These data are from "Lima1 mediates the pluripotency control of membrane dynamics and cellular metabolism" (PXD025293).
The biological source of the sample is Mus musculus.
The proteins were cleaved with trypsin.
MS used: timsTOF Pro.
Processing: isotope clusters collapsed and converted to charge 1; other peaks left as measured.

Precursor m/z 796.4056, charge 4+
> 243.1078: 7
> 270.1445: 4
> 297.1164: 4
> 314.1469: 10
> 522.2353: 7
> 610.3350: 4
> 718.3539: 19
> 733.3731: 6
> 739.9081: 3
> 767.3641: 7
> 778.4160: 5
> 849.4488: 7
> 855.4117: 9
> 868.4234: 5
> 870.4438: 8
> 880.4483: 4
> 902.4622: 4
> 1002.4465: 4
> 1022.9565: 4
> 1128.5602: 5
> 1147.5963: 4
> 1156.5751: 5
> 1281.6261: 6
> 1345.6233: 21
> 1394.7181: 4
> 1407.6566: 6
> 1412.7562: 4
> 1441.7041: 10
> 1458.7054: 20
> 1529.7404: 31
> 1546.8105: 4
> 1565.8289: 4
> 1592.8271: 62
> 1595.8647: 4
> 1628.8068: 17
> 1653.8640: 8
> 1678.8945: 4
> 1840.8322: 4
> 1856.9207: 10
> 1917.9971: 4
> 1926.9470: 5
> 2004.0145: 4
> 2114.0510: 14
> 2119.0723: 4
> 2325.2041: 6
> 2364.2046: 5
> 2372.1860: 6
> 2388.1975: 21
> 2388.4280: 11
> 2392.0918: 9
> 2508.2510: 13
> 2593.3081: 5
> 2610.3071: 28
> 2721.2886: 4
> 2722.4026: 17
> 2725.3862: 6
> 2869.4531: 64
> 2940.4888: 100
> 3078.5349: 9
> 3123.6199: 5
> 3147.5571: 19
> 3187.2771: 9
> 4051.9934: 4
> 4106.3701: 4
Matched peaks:
243.11  b2+
297.12  b3-NH3+
314.15  b3+
522.24  y5+
718.35  y7+
855.41  y8+
870.44  y25+++
1002.45  y9+
1156.58  b11+
1281.63  y12-CH4SO+
1345.62  y12+
1441.70  b14+
1458.71  y13+
1529.74  y14+
1628.81  y15+
1653.86  b16+
1856.92  y17+
2114.05  y20+
2364.20  y22+
2508.25  y24+
2722.40  y26+
2869.45  y27+
2940.49  y28+
Match: NQAFLTGSHISVADLVAITELM[+15.9949]HPVSAGC[+57.0215]K
Assignment confidence: 99%
Not ruled out: -
Molecular formula: C138H224N38O44S2; Theoretical neutral mass: 3181.5900 Da; Mass error: +1.0 ppm; Intensity explained: 56%; Species: Mus musculus